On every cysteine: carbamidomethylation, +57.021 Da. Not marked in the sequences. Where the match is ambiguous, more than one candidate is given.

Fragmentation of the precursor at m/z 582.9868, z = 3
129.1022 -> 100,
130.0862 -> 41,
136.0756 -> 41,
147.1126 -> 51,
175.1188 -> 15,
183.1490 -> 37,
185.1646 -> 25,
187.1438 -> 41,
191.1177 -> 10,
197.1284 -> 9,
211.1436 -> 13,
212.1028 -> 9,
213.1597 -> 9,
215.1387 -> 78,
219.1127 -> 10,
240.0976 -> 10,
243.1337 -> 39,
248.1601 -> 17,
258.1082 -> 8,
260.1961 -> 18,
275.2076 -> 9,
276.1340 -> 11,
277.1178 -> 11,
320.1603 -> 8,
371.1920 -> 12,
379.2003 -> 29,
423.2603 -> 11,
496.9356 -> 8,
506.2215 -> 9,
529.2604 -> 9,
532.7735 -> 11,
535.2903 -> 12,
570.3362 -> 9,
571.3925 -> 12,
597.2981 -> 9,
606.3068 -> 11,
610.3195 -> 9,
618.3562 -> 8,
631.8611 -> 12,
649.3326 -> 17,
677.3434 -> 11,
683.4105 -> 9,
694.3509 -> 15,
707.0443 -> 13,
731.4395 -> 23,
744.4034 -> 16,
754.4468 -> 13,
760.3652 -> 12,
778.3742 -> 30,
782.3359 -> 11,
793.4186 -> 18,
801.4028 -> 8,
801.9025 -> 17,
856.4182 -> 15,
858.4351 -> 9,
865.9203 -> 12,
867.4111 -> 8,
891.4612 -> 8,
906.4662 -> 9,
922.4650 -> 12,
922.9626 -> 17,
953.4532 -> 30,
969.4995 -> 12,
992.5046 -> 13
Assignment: LEQDKELHAFLYLK
Conf.: near certain, 99%
Other candidates: none found
PTMs: none
Error: +1.9 ppm
Matched intensity: 39%
Protein: Glutamyl-tRNA(Gln) amidotransferase subunit A (gatA, B5Y6V0)
Location: 28-41
Organism: Coprothermobacter proteolyticus
Order not shown by the fragments: L1-E2, D4-H8
Explained peaks:
y1-H2O: 129.1022
a2: 215.1387
y1: 147.1126
immonium Y: 136.0756
y1-NH3: 130.0862
b2: 243.1337
y2: 260.1961
y12-NH3^2+: 744.4034
y6: 754.4468
b3: 371.1920
y3: 423.2603
b9^2+: 532.7735
b10^2+: 606.3068
y5: 683.4105
Likely also present: LEQASVQTIENGVMTK/3 at m/z 583.30, with y2 248.1601, y3 379.2003, b5 529.2604, y5 535.2903, y6 649.3326, y7 778.3742, y8 891.4612, y9 992.5046

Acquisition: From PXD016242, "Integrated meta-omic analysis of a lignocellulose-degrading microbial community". Recorded for this sample: organism: SEM1b microbial consortium (Ruminiclostridium thermocellum, Coprothermobacter proteolyticus, Methanothermobacter thermautotrophicus and others); material: cells from culture; medium: spruce cellulose medium; time: 13 h. Peptides were produced with trypsin as the protease. For these measurements the instrument was Q Exactive and fragmentation was done by HCD.